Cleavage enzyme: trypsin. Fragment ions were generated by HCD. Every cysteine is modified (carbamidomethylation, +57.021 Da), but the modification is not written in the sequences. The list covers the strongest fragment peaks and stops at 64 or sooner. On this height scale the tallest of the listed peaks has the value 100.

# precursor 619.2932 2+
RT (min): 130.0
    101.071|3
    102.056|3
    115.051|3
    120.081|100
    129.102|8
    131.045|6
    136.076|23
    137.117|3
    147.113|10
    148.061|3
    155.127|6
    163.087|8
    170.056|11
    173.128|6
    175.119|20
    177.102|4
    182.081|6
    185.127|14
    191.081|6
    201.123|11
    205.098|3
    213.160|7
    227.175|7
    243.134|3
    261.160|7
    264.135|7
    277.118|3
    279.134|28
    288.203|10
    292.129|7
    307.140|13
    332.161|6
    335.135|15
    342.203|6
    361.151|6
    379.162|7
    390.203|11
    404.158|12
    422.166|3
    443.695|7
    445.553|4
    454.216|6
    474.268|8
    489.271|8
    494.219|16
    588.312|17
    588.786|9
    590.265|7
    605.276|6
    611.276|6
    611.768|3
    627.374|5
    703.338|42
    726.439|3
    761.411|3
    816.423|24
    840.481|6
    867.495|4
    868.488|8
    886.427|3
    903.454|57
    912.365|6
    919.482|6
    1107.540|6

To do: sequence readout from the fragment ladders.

From precursor m/z 619.2932 and charge 2+, the neutral mass comes to 1236.572 Da.

Start at 19.018 (water plus a proton) and follow the y series from the C-terminus:
y1 175.119: +156.101 = R
y2 288.203: +113.084 = L/I
y? 474.268: +186.065 = a mass that would fit W, or A + D, or E + G
y? 588.312: +114.044 = N
y? 703.338: +115.026 = D
y? 816.423: +113.085 = L/I
y? 903.454: +87.031 = S
y? 1107.540: +204.086 = a mass that would fit F + G
Gap from the last y ion to MH+: 130.04 = S with the terminal +43.01

Series: b; read from: N-terminus; start: a proton (1.007):
b1 131.045: +130.038 = S with the terminal +43.01
b3 335.135: +204.090 = a mass that would fit F + G
b4 422.166: +87.031 = S

Sequence with mass gaps: (carb)-S[204.090 Da]SLDN[186.065 Da]LR. Any L could be I.

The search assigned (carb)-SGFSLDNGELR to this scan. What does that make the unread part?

204.090 = GF (calculated 204.090)
186.065 = GE (calculated 186.064)
The peptide's calculated mass is 1236.573 Da.

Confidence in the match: high
Annotated peaks: 175.119 y1 | 288.203 y2 | 474.268 y4 | 588.312 y5 | 703.338 y6 | 816.423 y7 | 903.454 y8 | 1107.540 y10 | 131.045 b1 | 335.135 b3 | 422.166 b4 | 886.427 y8-NH3 | 170.056 b2-H2O | 404.158 b4-H2O | 307.140 a3 | 173.128 int SL-CO | 177.102 int GF-CO | 201.123 int SL | 205.098 int GF | 243.134 int EL | 292.129 int GFS | 102.056 immonium E | 120.081 immonium F